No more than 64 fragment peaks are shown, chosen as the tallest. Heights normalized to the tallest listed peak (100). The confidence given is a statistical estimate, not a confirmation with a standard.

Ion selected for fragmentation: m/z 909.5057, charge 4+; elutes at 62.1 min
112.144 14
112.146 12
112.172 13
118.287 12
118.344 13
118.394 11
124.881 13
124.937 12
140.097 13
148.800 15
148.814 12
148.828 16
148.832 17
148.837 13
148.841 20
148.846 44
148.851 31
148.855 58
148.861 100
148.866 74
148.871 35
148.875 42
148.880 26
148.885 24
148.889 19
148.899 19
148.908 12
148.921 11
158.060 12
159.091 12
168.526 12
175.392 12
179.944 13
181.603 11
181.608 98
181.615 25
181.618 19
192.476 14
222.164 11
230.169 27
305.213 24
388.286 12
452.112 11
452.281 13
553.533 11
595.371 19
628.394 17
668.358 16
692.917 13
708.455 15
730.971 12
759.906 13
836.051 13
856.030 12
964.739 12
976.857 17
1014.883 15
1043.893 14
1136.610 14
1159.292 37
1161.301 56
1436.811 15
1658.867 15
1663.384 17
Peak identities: whole tag at 305.213, y3 at 595.371, y6²⁺ at 628.394, b3 at 668.358, y4 at 708.455, b1 at 452.281, y7²⁺ at 692.917, W immonium at 159.091
Best hit: [TMTpro]-FSESSK[TMTpro]EGGVTFTWVEK[TMTpro]DISGK[TMTpro] (prob. 90%)
Modifications: a TMTpro tag on the N-terminus, a TMTpro tag on K6, a TMTpro tag on K17 and a TMTpro tag on K22 | Elemental formula: C140[13C]28H264N30[15N]8O49 | Cleavages seen: 6 of 21 | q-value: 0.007 | Protein: Signal transducer and activator of transcription 3 (STAT3, P40763) | Position in protein: 610-631 | Order not shown by the fragments: S2-E3, S4-V15, K17-D18, S20-K22

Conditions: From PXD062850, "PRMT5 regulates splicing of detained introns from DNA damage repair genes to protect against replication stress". Taxonomy: Homo sapiens. Urea lysis, reduction and alkylation, chloroform-methanol precipitation, LysC/trypsin digestion, TMT labelling, basic pH reversed-phase fractionation (96 concatenated to 24, 12 analysed), LC-MS/MS on Orbitrap Eclipse. Sample conditions: material: Merkel cell carcinoma cells. Digestion protease: trypsin. How were the spectra acquired? On Orbitrap Eclipse, using HCD.